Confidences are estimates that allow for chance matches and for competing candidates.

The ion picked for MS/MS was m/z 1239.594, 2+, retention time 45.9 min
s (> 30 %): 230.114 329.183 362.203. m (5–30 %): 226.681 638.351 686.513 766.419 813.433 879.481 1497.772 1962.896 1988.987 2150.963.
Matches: {"TQVYFDDLMEEDILQYINTK": "strong"}
Mods: none; Monoisotopic mass: 2477.1672 Da; Matched intensity: 66%; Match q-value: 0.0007; Measured neutral mass: 2477.173 Da; Order not fixed by the main ion series: T1-Q2, Y4-L14, Y16-I17, N18-K20
Labelled peaks: 362.203 y3, 638.351 y5, 766.419 y6, 230.114 b2, 329.183 b3

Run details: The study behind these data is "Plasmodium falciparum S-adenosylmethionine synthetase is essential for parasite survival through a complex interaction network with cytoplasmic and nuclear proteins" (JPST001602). Conditions of this sample: organism: Plasmodium falciparum; strain: NF54; extract: streptavidin pull-down of biotinylated proteins; method: nanoLC-MS/MS Orbitrap Exploris 480 DDA positive mode. The proteins had been digested by trypsin. Peptide fragmentation: HCD.